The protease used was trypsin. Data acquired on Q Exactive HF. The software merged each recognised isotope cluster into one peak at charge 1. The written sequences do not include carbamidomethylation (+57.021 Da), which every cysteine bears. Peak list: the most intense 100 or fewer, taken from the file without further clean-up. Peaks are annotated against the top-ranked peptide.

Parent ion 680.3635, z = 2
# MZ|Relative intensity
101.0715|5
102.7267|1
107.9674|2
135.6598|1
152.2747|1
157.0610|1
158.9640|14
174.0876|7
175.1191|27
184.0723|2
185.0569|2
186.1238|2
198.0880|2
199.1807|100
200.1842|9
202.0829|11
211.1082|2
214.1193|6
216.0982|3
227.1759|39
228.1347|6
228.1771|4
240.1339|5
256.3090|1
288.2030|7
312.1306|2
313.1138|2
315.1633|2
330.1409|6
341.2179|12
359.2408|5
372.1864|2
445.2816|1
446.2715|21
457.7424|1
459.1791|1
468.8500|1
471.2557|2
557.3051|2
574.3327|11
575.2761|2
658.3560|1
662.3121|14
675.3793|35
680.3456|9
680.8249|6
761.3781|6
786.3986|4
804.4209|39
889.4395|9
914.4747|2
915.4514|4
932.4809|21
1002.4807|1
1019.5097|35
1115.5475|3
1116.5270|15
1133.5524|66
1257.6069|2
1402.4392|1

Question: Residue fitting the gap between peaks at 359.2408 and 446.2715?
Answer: Between the peaks lies a gap of 87.0307, matching serine (S), for which the residue mass is 87.0320.

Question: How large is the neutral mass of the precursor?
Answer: First m/z − 1.00728, then × 2: 1358.712 Da.

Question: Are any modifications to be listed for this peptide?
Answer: No modifications to list.

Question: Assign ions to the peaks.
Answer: y1 +R = 175.1191; y2 +I = 288.2030; y3 +A = 359.2408; y4 +S = 446.2715; y5 +Q = 574.3327; y6 +T = 675.3793; y7 +E = 804.4209; y8 +Q = 932.4809; y9 +S = 1019.5097; y10 +N = 1133.5524; b2 +LI = 227.1759; b3 +N = 341.2179; b7 = 786.3986; y5-NH3 = 557.3051; y6-NH3 = 658.3560; y8-NH3 = 915.4514; y8-H2O 2+ = 457.7424; y9-NH3 = 1002.4807; y10-H2O = 1115.5475; y10-NH3 = 1116.5270; a2 = 199.1807; internal-NS-CO = 174.0876; internal-NS-H2O = 184.0723; internal-SQ-H2O = 198.0880; internal-NS = 202.0829; internal-SQ = 216.0982; internal-IN = 228.1347; internal-NSQ-H2O = 312.1306; internal-NSQ = 330.1409; imm. Q = 101.0715; a2 M+1 = 200.1842; b2 M+1 = 228.1771

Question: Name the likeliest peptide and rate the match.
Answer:
- LINSQETQSAIR, high, 99%

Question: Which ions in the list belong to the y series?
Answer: y1, y2, y3, y4, y5, y6, y7, y8, y9 and y10.

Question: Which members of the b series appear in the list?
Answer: b2, b3 and b7.

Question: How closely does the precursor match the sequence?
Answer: theoretical_mz=680.3650; error=-2.2 ppm.